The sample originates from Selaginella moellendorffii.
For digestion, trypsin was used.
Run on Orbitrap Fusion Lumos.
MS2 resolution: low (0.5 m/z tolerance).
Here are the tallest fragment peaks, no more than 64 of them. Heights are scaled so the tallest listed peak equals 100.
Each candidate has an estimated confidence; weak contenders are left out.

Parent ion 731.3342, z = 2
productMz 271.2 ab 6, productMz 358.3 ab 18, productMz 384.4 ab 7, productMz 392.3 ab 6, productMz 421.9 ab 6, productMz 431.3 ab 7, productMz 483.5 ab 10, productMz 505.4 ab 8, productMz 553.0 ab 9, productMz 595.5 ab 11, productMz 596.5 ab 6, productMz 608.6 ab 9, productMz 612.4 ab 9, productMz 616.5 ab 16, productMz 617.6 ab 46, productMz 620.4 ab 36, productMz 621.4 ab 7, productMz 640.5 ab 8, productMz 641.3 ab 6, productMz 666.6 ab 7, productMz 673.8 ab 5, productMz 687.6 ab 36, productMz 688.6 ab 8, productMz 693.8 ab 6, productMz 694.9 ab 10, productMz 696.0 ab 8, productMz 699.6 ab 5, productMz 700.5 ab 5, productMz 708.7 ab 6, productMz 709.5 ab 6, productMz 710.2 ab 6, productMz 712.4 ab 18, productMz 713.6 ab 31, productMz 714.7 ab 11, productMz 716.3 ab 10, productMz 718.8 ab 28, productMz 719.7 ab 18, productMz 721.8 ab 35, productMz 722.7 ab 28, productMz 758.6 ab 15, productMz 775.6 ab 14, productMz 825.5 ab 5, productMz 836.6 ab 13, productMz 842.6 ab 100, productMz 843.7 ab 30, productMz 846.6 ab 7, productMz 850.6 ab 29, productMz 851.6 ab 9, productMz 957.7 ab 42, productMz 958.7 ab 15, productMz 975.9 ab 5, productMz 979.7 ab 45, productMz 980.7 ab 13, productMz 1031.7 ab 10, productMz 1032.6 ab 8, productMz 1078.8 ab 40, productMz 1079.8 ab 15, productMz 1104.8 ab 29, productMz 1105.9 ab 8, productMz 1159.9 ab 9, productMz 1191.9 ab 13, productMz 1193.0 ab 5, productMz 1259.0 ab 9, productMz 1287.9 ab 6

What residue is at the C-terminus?
It is arginine (R).

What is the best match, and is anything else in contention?
DIEFDPEGQQQR (confidence 0.99)

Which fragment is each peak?
358.3 = b3; 421.9 = y7 2+; 431.3 = y3; 505.4 = b4; 553.0 = y9 2+; 608.6 = y10-H2O 2+; 616.5 = y5; 617.6 = y10 2+; 620.4 = b5; 621.4 = b5 isotope; 699.6 = b6-H2O; 721.8 = p-H2O 2+; 825.5 = y7-NH3; 842.6 = y7; 843.7 = y7 isotope; 846.6 = b7; 957.7 = y8; 958.7 = y8 isotope; 1031.7 = b9; 1032.6 = b9 isotope; 1104.8 = y9; 1105.9 = y9 isotope; 1287.9 = b11

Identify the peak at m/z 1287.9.
The peak at m/z 1287.9 is assigned to b11, which represents the first 11 residues (DIEFDPEGQQQ), charge 1+.

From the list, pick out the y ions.
y3, y5, y7, y8, y9 and y10.

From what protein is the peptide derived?
V-type proton ATPase subunit C (SELMODRAFT_111716, D8S9Y0), residues 252 to 263.

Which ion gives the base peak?
Ion: y7. m/z: 842.6. Corresponds to the last 7 residues (PEGQQQR), charge 1+.